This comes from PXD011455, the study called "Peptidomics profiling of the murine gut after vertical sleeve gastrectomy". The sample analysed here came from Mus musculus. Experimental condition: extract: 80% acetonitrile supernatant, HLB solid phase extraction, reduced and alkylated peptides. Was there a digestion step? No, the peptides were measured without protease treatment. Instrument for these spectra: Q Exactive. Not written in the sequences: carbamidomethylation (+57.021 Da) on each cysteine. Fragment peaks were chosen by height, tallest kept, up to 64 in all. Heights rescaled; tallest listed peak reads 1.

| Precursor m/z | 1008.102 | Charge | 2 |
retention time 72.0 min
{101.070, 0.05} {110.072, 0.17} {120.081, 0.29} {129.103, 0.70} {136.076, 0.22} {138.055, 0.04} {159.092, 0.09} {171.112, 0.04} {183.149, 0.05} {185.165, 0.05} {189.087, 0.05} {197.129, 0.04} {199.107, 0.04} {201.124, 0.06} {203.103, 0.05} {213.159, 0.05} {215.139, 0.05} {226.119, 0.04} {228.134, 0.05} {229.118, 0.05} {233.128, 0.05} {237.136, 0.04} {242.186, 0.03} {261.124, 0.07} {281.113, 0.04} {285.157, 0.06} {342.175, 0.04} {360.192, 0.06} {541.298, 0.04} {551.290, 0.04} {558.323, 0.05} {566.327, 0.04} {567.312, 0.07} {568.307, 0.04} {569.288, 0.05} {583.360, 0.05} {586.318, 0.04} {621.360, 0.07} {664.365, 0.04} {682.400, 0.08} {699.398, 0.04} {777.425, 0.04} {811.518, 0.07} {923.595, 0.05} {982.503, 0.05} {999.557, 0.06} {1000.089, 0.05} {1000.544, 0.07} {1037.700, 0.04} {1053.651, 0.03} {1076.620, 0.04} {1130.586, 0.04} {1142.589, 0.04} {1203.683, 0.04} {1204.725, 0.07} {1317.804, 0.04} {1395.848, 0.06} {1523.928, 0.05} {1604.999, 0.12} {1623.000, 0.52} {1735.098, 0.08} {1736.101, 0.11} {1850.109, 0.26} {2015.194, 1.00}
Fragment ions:
  281.11 y2 +DF
  621.36 y5 +KVL
  189.09 b2 +TS
  586.32 b6
  699.40 b7 +L
  1850.11 b17
  568.31 b6-H2O
  569.29 b6-NH3
  558.32 a6
  2015.19 parent
  120.08 immonium F
Assignment: TSLNGLLLKINNLKVLDF (90%)
Modifications: none | Molecular formula: C93H159N23O26 | Calculated monoisotopic mass: 2014.1827 Da | Explained intensity: 31% | Bonds covered: 6 of 17 | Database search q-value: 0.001 | Organism: Mus musculus | Measured neutral mass: 2014.189 Da